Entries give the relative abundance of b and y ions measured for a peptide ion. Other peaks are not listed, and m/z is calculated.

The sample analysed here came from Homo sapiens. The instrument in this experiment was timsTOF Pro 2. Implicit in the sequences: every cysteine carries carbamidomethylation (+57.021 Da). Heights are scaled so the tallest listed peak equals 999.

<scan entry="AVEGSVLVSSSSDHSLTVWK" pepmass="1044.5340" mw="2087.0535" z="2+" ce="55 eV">
<Mz>432.261 533.308 543.277 646.392 656.361 755.430 870.483 929.494 1159.574 1246.606 1333.638 1545.791</Mz>
<y>999 229 511 459 222 548 621 155 355 281 466 185</y>
<label>"y3" "y4" "b6" "y5" "b7" "b8" "y7" "b10" "y10" "y11" "y12" "y14"</label>
</scan>

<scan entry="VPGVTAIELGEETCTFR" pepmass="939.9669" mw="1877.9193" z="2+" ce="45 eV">
<Mz>254.150 353.218 423.235 454.266 525.303 583.266 638.387 684.313 767.430 813.356 880.514 937.535 942.399 999.420 1112.504 1241.547 1354.631 1425.668 1526.716 1625.784 1682.805</Mz>
<y>446 558 436 319 483 417 999 211 464 825 370 530 450 919 370 422 581 291 394 183 366</y>
<label>"b3" "b4" "y3" "b5" "b6" "y4" "b7" "y5" "b8" "y6" "b9" "b10" "y7" "y8" "y9" "y10" "y11" "y12" "y13" "y14" "y15"</label>
</scan>

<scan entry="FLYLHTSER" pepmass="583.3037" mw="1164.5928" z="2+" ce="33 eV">
<Mz>261.160 391.194 492.241 629.300 742.384 905.448 991.488 1018.532</Mz>
<y>327 554 269 999 222 403 319 424</y>
<label>"b2" "y3" "y4" "y5" "y6" "y7" "b8" "y8"</label>
</scan>